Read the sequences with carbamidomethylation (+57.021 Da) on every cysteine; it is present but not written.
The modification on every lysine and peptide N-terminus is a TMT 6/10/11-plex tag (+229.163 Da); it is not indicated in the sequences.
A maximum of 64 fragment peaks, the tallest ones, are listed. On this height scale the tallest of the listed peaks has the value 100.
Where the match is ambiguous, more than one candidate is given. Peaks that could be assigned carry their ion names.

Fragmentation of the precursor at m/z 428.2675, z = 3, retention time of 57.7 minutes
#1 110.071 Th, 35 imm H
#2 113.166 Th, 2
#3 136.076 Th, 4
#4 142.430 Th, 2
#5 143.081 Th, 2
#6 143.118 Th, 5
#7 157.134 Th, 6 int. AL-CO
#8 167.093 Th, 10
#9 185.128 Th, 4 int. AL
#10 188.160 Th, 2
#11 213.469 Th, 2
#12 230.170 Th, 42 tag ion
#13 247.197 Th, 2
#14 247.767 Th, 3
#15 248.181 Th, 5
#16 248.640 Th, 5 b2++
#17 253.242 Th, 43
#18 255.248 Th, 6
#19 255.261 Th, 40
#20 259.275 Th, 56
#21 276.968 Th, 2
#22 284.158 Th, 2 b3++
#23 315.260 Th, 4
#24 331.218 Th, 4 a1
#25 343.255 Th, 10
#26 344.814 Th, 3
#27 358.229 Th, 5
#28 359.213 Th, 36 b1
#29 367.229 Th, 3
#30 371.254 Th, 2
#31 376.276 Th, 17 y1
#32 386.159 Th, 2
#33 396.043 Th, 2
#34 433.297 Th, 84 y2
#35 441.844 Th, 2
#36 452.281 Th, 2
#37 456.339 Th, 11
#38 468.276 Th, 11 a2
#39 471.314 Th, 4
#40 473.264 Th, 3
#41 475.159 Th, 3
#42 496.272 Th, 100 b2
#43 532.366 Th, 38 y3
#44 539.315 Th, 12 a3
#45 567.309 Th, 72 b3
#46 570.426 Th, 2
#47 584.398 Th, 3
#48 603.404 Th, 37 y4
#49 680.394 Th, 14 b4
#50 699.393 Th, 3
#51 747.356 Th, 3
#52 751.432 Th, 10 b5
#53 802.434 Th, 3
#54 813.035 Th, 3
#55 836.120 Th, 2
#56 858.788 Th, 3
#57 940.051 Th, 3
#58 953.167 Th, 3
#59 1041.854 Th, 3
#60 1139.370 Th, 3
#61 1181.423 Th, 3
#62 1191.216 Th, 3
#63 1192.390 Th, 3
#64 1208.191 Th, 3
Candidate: EHALAVGK - confident
PTMs: only the fixed ones
Share of listed intensity explained: 65%
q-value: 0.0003
Observed mass: 1281.781 Da

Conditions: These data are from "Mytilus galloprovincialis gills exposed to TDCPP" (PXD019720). The sample is from Mytilus galloprovincialis. The sample: run type: fraction series; material: gills; mixed conditions: control, solvent control (acetone) and TDCPP 10 µg/L at 7 and 28 days; extract: high pH reversed-phase peptide fraction; fraction: fraction 5. Proteolysis: trypsin. What were the spectra measured on? LTQ Orbitrap Elite.